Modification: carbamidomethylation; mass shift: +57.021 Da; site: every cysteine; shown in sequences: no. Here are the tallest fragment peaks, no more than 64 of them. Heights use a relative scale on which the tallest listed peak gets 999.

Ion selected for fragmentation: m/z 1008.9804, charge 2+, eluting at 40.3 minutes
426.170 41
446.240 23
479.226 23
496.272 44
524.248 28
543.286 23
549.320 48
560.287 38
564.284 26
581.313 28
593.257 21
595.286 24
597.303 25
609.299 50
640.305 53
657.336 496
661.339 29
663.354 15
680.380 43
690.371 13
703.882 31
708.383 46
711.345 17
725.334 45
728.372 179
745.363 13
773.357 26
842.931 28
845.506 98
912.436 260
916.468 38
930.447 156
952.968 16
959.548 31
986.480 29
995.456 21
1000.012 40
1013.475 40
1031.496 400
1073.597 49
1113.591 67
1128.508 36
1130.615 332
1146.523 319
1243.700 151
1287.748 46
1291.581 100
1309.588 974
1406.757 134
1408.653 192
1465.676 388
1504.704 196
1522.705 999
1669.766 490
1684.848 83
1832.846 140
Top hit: ALYFGGVYDTW[Oxidation]APGGGDVR (0.90)
Theoretical neutral mass: 2015.9377 Da
Mass error: +4.2 ppm
Species: Arabidopsis thaliana
What each peak is: 446.240 = y4, 560.287 = y6, 581.313 = a6, 609.299 = b6, 640.305 = y7-NH3, 657.336 = y7, 680.380 = a7, 690.371 = b7-H2O, 708.383 = b7, 711.345 = y8-NH3, 728.372 = y8, 912.436 = y9-H2O, 930.447 = y9, 986.480 = b9, 1013.475 = y10-H2O, 1031.496 = y10, 1128.508 = y11-H2O, 1146.523 = y11, 1291.581 = y12-H2O, 1309.588 = y12, 1408.653 = y13, 1465.676 = y14, 1504.704 = y15-H2O, 1522.705 = y15, 1669.766 = y16, 1832.846 = y17

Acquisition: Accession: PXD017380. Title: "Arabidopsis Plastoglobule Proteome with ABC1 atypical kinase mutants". Species of origin: Arabidopsis thaliana. Proteins were subjected to digestion with trypsin. Spectrometer: Q Exactive.